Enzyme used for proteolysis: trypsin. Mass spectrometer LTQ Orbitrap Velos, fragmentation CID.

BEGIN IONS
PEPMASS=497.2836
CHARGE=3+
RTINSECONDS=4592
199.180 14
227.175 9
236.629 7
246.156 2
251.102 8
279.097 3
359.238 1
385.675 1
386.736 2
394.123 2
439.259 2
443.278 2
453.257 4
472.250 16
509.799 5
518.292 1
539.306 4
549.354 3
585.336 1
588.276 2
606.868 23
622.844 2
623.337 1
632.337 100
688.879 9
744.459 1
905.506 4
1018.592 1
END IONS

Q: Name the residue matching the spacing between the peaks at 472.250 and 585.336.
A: The match is leucine or isoleucine (L/I): gap 113.086, residue mass 113.084.

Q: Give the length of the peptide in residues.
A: 13 amino acid residues.

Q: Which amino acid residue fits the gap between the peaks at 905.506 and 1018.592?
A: gap=113.086; residue=leucine or isoleucine (L/I); residue mass=113.084

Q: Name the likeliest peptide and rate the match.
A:
  LLGEIHELLPEAR, confident

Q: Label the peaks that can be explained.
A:
mz,ion
199.180,a2
227.175,b2
236.629,y4++
246.156,y2
453.257,b8++
472.250,y4
509.799,b9++
539.306,y9++
585.336,y5
622.844,b11++
623.337,y11-H2O++
632.337,y11++
688.879,y12++
905.506,b8
1018.592,b9

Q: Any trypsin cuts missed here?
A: No missed sites.